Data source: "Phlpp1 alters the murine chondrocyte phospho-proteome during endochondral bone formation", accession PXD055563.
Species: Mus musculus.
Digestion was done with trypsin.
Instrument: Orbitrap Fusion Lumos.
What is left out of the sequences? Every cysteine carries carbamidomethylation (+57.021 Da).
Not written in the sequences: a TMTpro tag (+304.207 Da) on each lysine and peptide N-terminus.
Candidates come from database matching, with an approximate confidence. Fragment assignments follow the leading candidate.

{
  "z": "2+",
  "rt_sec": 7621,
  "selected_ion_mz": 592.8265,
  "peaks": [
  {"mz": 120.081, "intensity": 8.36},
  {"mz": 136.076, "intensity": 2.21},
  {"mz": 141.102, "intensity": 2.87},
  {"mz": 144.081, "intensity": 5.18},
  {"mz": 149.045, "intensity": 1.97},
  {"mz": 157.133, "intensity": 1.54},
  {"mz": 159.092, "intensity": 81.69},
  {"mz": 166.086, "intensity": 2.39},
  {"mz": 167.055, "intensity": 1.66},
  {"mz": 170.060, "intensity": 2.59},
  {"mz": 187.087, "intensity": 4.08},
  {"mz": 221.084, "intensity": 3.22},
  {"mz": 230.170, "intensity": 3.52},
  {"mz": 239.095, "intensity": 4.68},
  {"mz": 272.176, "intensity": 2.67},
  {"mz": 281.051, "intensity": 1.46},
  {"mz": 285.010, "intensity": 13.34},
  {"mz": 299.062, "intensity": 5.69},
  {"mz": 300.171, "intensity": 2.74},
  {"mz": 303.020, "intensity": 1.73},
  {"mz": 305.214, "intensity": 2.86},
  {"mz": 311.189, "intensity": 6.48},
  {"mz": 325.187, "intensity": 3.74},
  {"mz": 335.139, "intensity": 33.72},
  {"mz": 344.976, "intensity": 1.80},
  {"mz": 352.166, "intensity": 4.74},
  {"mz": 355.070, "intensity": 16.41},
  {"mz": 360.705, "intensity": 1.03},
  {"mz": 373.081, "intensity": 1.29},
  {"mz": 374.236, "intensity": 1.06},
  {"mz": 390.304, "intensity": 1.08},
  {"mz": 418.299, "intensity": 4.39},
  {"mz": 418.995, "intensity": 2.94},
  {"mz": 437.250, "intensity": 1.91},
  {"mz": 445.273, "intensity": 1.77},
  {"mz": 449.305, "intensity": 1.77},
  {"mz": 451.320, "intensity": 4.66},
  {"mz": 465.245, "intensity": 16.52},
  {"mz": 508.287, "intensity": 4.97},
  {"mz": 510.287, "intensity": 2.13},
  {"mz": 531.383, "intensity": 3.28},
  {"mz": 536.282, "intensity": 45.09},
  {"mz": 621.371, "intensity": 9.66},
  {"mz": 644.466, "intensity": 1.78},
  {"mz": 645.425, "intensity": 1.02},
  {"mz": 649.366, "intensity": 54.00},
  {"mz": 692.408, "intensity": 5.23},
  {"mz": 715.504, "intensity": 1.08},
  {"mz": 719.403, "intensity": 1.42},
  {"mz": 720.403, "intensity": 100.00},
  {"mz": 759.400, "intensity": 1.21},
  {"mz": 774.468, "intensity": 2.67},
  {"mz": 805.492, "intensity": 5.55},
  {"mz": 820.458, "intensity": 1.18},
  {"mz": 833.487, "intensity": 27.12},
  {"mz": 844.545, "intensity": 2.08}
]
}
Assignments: y(1) +F (166.086), y(2) +W (352.166), b(1) +C (465.245), b(2) +A (536.282), b(3) +I (649.366), b(4) +A (720.403), b(5) +L (833.487), a(1) (437.250), a(2) (508.287), a(3) (621.371), a(4) (692.408), a(5) (805.492), int LW-CO (272.176), int LW (300.171), F immonium (120.081), W immonium (159.092), tag ion (305.214)
Assignment: CAIALWF
Chance of being right: 75%
Other contenders: something else, probability 25%